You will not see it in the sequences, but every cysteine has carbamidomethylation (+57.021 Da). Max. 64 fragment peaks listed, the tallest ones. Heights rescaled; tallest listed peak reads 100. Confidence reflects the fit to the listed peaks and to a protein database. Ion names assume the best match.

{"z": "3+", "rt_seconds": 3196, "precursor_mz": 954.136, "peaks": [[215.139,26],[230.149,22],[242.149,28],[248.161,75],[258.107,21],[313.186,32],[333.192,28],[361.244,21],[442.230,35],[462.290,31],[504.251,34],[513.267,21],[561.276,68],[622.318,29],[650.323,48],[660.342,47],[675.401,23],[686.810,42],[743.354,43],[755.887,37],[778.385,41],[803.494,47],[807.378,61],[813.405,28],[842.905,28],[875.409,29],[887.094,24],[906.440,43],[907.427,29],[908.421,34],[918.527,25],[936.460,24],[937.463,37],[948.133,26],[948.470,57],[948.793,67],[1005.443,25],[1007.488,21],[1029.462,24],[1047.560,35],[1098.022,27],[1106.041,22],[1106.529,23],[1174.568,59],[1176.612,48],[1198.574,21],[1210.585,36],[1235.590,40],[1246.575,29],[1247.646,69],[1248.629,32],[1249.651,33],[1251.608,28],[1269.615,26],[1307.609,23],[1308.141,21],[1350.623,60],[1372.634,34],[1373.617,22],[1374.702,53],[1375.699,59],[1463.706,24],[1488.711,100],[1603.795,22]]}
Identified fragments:
int TL	215.14
y2-H2O	230.15
int LQ	242.15
y2	248.16
int QE	258.11
b3	313.19
y3	361.24
b4	442.23
y4	462.29
b9++	504.25
b5	513.27
b6	650.32
y6	675.40
b12++	686.81
b13++	743.35
b7	778.39
y7	803.49
b14++	807.38
y14++	813.41
b15++	842.91
b8	906.44
b16++	907.43
y8	918.53
precursor-H2O+++	948.13
precursor-NH3+++	948.47
b9	1007.49
b18++	1029.46
y9	1047.56
y19++	1106.04
y20++	1174.57
y10	1176.61
b11	1235.59
y11	1247.65
b12	1372.63
y12	1375.70
Best candidate: ALQEAHQQTLDDLQAEEDKVNTLTK, carrying a sodium ion in place of a proton (+21.982 Da) at an undetermined site - probable, 90%
Neutral mass: 2859.386 Da

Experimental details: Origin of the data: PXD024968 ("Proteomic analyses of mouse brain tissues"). The sample was sourced from Mus musculus. enzyme=trypsin. MS/MS on Q Exactive HF, fragmentation by HCD.